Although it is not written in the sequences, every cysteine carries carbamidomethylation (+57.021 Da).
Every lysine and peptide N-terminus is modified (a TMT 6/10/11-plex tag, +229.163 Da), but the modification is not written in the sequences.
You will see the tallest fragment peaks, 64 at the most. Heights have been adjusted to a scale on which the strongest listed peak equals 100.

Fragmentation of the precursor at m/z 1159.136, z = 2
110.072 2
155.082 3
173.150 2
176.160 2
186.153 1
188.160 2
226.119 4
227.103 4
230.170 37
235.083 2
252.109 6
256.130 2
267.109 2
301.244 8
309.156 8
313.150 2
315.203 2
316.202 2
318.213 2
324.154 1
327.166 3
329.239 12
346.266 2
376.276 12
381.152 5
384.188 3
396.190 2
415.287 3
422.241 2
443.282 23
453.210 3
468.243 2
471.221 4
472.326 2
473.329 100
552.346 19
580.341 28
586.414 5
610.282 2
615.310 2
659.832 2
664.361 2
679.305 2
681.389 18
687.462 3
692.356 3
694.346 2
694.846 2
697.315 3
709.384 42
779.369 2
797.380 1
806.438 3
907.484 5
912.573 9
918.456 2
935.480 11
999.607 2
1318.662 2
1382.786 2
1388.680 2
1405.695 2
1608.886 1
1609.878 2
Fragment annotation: 376.28 y1, 473.33 y2, 586.41 y3, 687.46 y4, 912.57 y7, 999.61 y8, 1382.79 y13, 1608.89 y15, 329.24 b1, 443.28 b2, 580.34 b3, 709.38 b4, 806.44 b5, 935.48 b6, 1318.66 b11, 659.83 b11(2+), 1405.70 b12, 692.36 b4-17, 918.46 b6-17, 615.31 b10-18(2+), 694.35 b12-18(2+), 301.24 a1, 415.29 a2, 552.35 a3, 681.39 a4, 907.48 a6, 155.08 int(PG), 226.12 int(PGA), 227.10 int(EP), 252.11 int(NH), 256.13 int(PAS), 267.11 int(HE), 313.15 int(PASG), 324.15 int(PEP), 327.17 int(PGAT), 381.15 int(NHE), 384.19 int(PASGA), 471.22 int(PASGAS), 110.07 H immonium, 230.17 intact tag, 694.85 b12-18(2+) iso1, 1609.88 y15 iso1
Leading candidate: VNHEPEPASGASPGATIPK
ID confidence: 99%
Modified residues: only the fixed ones | Bond coverage: 12 of 18 | From protein: Myc box-dependent-interacting protein 1 (Bin1, O08539) | Position in protein: 313-331 | Protein's organism: Mus musculus | Measured neutral mass: 2316.257 Da | Order not shown by the fragments: P7-A11, P13-A15

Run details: The sample originates from Mus musculus. Sample conditions: material: skeletal muscle. Proteins were subjected to digestion with trypsin. MS/MS acquired on Q Exactive HF.